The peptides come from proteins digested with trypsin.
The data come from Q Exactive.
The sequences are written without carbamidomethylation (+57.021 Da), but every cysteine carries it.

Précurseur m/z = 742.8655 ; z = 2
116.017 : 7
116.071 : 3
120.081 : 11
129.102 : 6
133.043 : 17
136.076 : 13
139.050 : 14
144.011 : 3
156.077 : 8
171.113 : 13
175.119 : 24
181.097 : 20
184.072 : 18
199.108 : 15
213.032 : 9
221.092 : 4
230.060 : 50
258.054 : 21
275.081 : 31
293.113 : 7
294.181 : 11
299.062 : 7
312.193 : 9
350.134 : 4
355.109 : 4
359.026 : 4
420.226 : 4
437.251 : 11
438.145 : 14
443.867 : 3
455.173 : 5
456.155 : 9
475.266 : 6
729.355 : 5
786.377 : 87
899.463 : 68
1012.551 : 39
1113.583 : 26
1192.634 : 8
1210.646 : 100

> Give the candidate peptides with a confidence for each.
CNPTLLGYEYVR
Assignment confidence: 0.99

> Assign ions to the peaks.
1210.646: y10, 786.377: y6, 899.463: y7, 1012.551: y8, 275.081: b2, 175.119: y1, 258.054: b2-NH3, 181.097: internal PT-H2O, 133.043: a1, 199.108: internal PT, 136.076: Imm-Y, 171.113: internal LG, 294.181: internal PTL-H2O, 437.251: y3, 456.155: b4-NH3, 312.193: internal PTL, 1192.634: y10-H2O, 293.113: internal YE, 729.355: y5, 455.173: b4-H2O, 420.226: y3-NH3, 355.109: b3-NH3, 221.092: internal GY, 350.134: internal GYE

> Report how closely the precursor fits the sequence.
Calculated m/z: 742.8638; error: +2.4 ppm.

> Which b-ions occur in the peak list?
b2.